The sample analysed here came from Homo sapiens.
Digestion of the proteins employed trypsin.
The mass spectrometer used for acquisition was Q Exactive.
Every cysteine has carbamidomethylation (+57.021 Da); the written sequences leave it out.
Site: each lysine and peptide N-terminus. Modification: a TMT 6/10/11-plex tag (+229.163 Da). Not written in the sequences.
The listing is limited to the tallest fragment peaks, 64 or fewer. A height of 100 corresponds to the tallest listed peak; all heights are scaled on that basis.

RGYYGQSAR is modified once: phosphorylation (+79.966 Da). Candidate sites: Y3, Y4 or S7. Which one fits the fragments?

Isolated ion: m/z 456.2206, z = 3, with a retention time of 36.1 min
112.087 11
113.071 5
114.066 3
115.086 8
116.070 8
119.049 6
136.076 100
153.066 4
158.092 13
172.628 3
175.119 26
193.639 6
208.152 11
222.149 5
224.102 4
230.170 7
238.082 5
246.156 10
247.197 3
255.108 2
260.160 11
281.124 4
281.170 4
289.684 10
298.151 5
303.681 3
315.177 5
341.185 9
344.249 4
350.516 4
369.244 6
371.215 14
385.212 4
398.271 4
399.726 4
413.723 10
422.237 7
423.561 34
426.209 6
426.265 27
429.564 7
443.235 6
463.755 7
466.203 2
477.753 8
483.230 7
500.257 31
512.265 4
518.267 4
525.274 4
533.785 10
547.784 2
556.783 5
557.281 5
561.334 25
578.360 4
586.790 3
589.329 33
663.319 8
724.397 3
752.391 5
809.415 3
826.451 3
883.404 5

The modification sits at S7, so the peptide is RGYYGQS[+79.9663]AR. S7 accounts for b4(2+) at 385.212, b5(2+) at 413.723 and b6(2+) at 477.753, which Y4 cannot do. The fragment evidence, b4(2+) at 385.212, b5(2+) at 413.723 and b6(2+) at 477.753, agrees with S7 but not with Y3.

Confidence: very strong
Peaks accounted for: 112.087 = immonium R-17; 136.076 = immonium Y; 158.092 = y1-17; 175.119 = y1; 193.639 = b1(2+); 222.149 = b2(2+); 230.170 = tag ion; 246.156 = y2; 303.681 = b3(2+); 315.177 = y3-98; 385.212 = b4(2+); 413.723 = b5(2+); 423.561 = precursor-98(3+); 426.265 = b2-17; 443.235 = y4-98; 477.753 = b6(2+); 500.257 = y5-98; 512.265 = b7-98(2+); 547.784 = b8-98(2+); 578.360 = a3; 589.329 = b3-17; 663.319 = y6-98; 752.391 = b4-17; 809.415 = b5-17; 883.404 = y8-98